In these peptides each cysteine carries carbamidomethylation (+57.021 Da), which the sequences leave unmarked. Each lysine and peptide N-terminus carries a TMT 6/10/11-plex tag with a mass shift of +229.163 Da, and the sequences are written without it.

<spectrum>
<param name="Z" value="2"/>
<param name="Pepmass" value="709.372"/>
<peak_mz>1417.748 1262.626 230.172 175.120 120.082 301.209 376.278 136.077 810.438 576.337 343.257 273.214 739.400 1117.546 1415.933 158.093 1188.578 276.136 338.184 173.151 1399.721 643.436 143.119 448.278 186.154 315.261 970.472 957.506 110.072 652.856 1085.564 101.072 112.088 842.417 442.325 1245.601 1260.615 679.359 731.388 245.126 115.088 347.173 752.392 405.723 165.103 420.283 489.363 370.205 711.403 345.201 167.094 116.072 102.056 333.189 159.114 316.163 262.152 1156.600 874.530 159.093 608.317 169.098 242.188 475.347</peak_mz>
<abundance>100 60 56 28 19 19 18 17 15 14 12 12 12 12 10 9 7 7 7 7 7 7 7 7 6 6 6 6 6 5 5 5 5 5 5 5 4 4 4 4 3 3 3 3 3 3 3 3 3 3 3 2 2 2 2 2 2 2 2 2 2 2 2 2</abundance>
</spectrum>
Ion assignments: y1 175.120, y2 262.152, y3 333.189, y5 608.317, y6 679.359, y7 842.417, y8 970.472, y9 1117.546, b1 301.209, b2 448.278, b3 576.337, b4 739.400, b5 810.438, b6 957.506, b7 1085.564, b8 1156.600, y1-NH3 158.093, y2-NH3 245.126, y3-NH3 316.163, a1 273.214, a2 420.283, a4 711.403, prec 1417.748, AFQ internal 347.173, Q immonium 101.072, R-NH3 immonium 112.088, F immonium 120.082, Y immonium 136.077, tag ion 230.172
Peptide call: AFQYAFQASR (almost certain, 99%)
Elemental formula: C63[13C]4H97N16[15N]O17 | Matched intensity: 62% | Backbone bonds with an ion: 9 of 9 | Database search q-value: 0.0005 | Protein: ATP-dependent Clp protease ATP-binding subunit (clpC2, Q0K1F3) | Measured neutral mass: 1416.729 Da | Residues the ladder does not order: none

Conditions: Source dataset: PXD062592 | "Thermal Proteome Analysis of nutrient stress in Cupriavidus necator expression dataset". organism=Cupriavidus necator H16. Experimental condition: strain: H16; material: cells. Protein cleavage by trypsin. Spectra from Q Exactive. These are deconvoluted peaks, so an ion of higher charge, the precursor included, can appear at its 1+ m/z.